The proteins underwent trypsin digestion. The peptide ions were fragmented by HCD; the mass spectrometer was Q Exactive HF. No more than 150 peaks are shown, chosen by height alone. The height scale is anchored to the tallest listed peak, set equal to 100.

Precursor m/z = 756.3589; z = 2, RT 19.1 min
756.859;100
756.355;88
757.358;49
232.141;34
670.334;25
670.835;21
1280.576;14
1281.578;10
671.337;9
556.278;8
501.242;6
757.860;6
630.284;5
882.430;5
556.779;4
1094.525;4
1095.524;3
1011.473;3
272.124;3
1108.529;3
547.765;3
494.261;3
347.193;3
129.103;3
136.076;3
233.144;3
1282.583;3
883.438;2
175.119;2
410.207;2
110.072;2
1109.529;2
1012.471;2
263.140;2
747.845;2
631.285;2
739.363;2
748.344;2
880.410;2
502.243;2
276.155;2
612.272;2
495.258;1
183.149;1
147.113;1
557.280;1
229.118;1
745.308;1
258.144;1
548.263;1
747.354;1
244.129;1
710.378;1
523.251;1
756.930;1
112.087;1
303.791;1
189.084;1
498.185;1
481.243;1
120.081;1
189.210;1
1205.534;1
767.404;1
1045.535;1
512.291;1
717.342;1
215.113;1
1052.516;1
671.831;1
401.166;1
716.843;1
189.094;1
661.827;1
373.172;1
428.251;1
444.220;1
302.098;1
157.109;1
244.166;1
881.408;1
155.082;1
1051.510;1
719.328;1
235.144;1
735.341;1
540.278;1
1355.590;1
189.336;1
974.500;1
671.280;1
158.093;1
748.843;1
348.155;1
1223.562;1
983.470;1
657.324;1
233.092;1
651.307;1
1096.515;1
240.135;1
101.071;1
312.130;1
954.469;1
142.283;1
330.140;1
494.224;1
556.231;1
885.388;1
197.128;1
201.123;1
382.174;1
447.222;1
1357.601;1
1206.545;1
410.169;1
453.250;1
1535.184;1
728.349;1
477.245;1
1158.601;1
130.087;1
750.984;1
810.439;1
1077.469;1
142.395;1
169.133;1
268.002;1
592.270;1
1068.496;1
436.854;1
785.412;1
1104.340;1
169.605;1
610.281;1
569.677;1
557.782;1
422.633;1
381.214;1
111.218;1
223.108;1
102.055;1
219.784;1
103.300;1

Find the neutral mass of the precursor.
The calculation (m/z − 1.00728) × 2 returns 1510.703 Da.

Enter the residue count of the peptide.
14 residues long.

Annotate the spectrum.
175.119 is y1, 232.141 is y2, 444.220 is y4, 501.242 is y5, 630.284 is y6, 745.308 is y7, 556.278 is y10^2, 670.334 is y12^2, 272.124 is b3, 401.166 is b4, 767.404 is b7, 882.430 is b8, 1011.473 is b9, 1068.496 is b10, 1280.576 is b12, 157.109 is y1-18, 158.093 is y1-17, 215.113 is y2-17, 330.140 is y3-17, 612.272 is y6-18, 1094.525 is y10-17, 547.765 is y10-17^2, 1223.562 is y11-17, 719.328 is y13-17^2, 244.129 is a3, 373.172 is a4, 747.354 is precursor-18^2, 747.845 is precursor-17^2, 756.355 is precursor^2, 155.082 is int. GP, 201.123 is int. VE-28, 229.118 is int. VE, 302.098 is int. DEG, 102.055 is E immonium, 112.087 is R-17 immonium, 233.144 is y2 isotope, 502.243 is y5 isotope, 548.263 is y10-17^2 isotope, 556.779 is y10^2 isotope, 557.280 is y10^2 2nd isotope, 557.782 is y10^2 3rd isotope, 631.285 is y6 isotope, 670.835 is y12^2 isotope, 671.337 is y12^2 2nd isotope, 748.344 is precursor-17^2 isotope, 748.843 is precursor-17^2 2nd isotope, 756.859 is precursor^2 isotope, 757.358 is precursor^2 2nd isotope, 757.860 is precursor^2 3rd isotope, 883.438 is b8 isotope, 1012.471 is b9 isotope, 1095.524 is y10-17 isotope, 1281.578 is b12 isotope, 1282.583 is b12 2nd isotope

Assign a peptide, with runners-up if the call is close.
- GDVEPIRDEGPDGR 99%

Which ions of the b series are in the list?
b3, b4, b7, b8, b9, b10 and b12.

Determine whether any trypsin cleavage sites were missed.
1, C-terminal to R7.

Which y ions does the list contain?
y1, y2, y4, y5, y6, y7, y10 and y12.